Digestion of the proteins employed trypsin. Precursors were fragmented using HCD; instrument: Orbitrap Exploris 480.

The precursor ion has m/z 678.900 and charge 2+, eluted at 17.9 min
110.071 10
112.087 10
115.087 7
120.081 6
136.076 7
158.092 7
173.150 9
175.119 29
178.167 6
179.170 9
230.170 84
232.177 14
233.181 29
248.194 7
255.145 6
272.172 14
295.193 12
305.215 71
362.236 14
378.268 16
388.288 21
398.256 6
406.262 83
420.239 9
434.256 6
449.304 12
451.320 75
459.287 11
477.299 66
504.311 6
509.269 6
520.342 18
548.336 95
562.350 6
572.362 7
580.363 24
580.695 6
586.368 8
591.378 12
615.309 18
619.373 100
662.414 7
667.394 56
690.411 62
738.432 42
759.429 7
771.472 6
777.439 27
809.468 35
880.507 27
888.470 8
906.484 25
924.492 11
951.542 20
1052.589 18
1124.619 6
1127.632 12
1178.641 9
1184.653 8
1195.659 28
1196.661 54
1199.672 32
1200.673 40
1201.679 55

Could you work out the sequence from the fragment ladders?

The precursor at m/z 678.900 with charge 2+ has a neutral mass of 1355.785 Da.

The y series is read from the C-terminus and starts from water plus a proton (19.018):
y1 451.320: +432.302 = K(+304.21)
y2 580.363: +129.043 = E
y3 667.394: +87.031 = S
y4 738.432: +71.038 = A
y5 809.468: +71.036 = A
y6 880.507: +71.039 = A
y7 951.542: +71.035 = A
From the last y ion up to MH+: 405.25 = T with the terminal +304.21

b ions read from the N-terminal end; the starting point is a proton (1.007):
b1 406.262: +405.255 = T with the terminal +304.21
b2 477.299: +71.037 = A
b3 548.336: +71.037 = A
b4 619.373: +71.037 = A
b5 690.411: +71.038 = A
b6 777.439: +87.028 = S
b7 906.484: +129.045 = E
Subtract the last b ion from the whole peptide (MH+, less water): 432.30 = K(+304.21)

The matching peptide is (+304.21)-TAAAASEK(+304.21); 1355.791 Da is its calculated mass.

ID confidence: 0.99
Fragment assignments: cleaved tag at 305.22, a1 at 378.27, b1 at 406.26, a2 at 449.30, y1 at 451.32, b2-H2O at 459.29, b2 at 477.30, a3 at 520.34, b3 at 548.34, y2-H2O at 562.35, y2 at 580.36, a4 at 591.38, b4 at 619.37, a5 at 662.41, y3 at 667.39, b5 at 690.41, y4 at 738.43, b6-H2O at 759.43, b6 at 777.44, y5 at 809.47, y6 at 880.51, b7-H2O at 888.47, b7 at 906.48, y7 at 951.54